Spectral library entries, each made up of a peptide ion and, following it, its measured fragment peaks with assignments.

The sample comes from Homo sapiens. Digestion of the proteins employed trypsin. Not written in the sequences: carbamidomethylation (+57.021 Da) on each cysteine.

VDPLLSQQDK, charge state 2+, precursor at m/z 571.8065
120.081 11
127.050 17
129.102 18 y1-H2O
136.076 53
145.061 13
147.113 18 y1
169.098 10
175.119 10
182.130 10
183.114 16
183.149 41
187.107 13 a2
199.072 9
200.140 23
211.145 29
215.103 10 b2
217.082 10
248.160 20
256.093 16
299.140 34
371.241 10
425.204 10
464.238 14
605.289 46 y5
611.304 37
616.311 14
717.359 12
718.371 100 y6
781.411 40
802.396 16
813.414 11
814.415 23
815.417 69
831.456 40 y7
868.442 42
897.463 9
915.481 20
928.510 100 y8
1106.578 19
1124.590 18
Conf.: 0.99

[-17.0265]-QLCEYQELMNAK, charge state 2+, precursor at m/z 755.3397
120.081 91
129.102 29 y1-H2O
130.086 24 y1-NH3
133.043 71 immonium C(cam)
136.076 27 immonium Y
147.113 42 y1
191.118 59
197.128 20 a2
199.072 42
215.138 19
218.150 18 y2
219.113 31
233.149 24
260.197 21
288.135 38
290.081 56
306.145 29
331.234 26
332.194 34 y3
359.171 41
385.155 75 b3
412.258 31
459.293 45
463.233 35 y4
514.195 36 b4
572.376 38
576.318 35 y5
701.421 54
705.359 43 y6
800.406 19
812.456 30
816.391 26 y7-NH3
829.477 41
833.412 49 y7
900.514 33
934.373 19 b7
996.493 76 y8
1014.554 100
1125.523 21 y9
1137.471 17
Conf.: 0.99

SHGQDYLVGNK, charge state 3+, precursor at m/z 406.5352
129.102 47 y1-H2O
130.086 9 y1-NH3
136.076 100 immonium Y
147.113 24 y1
169.133 22
175.119 5
185.165 8 internal LV-CO
197.128 21
199.181 7
208.071 5
209.126 6 y4²⁺
213.160 5 internal LV
225.099 32 b2
226.122 10
244.129 6 y2-NH3
251.068 7
261.156 17 y2
282.119 6 b3
283.141 12
301.150 7 y3-NH3
304.162 21
313.121 6
313.616 5
318.177 59 y3
343.209 11
389.171 5
410.178 14 b4
417.246 79 y4
507.194 7 b5-H2O
516.242 51
525.205 74 b5
530.329 27 y5
587.275 9
615.311 11
643.248 19
660.275 27 a6
670.252 12 b6-H2O
688.267 59 b6
712.363 24
801.353 7 b7
Conf.: 0.99

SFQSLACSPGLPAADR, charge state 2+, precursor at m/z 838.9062
120.081 5 immonium F
175.119 13 y1
198.088 7 internal QS-H2O
201.124 2 internal SL
207.113 17 a2
216.098 5 internal QS
235.108 9 b2
252.135 2
276.134 6 internal FQ
290.145 3 y2
311.172 3 internal QSL-H2O
329.182 3 internal QSL
345.154 4 b3-H2O
361.183 3 y3
363.166 10 b3
383.194 2
417.213 2
431.229 2
432.185 17 b4-H2O
450.201 10 b4
469.238 3
512.246 5 y5-NH3
527.255 4
529.273 44 y5
535.290 3 a5
545.272 7 b5-H2O
563.281 2 b5
616.309 4 b6-H2O
634.318 4 b6
699.374 7 y7
712.854 3 y14-H2O²⁺
796.431 67 y8
883.463 41 y9
1026.475 4 y10-NH3
1043.493 74 y10
1114.531 100 y11
1227.613 24 y12
1314.646 41 y13
1425.675 2 y14-NH3
1442.703 4 y14
Conf.: 0.99

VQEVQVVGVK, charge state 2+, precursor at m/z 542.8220
120.081 32
129.102 55 y1-H2O
130.086 12 y1-NH3
136.076 13
143.118 15
147.113 35 y1
175.119 18
183.114 9
185.165 14
186.124 13
199.180 30
201.124 35 internal EV-CO
211.108 31 b2-NH3
223.156 12
226.156 10
227.176 9
228.135 50 b2
229.117 19 internal EV
244.165 45
251.151 11
276.168 48
303.202 27 y3
357.178 29 b3
402.272 27 y4
456.247 21 b4
468.210 10
501.341 15 y5
592.313 10
612.359 11
629.401 31 y6
703.332 10
728.468 44 y7
739.385 16
833.500 13
857.513 100 y8
873.424 19
967.557 47 y9-H2O
968.547 21 y9-NH3
969.526 9
1112.503 9
Conf.: 0.99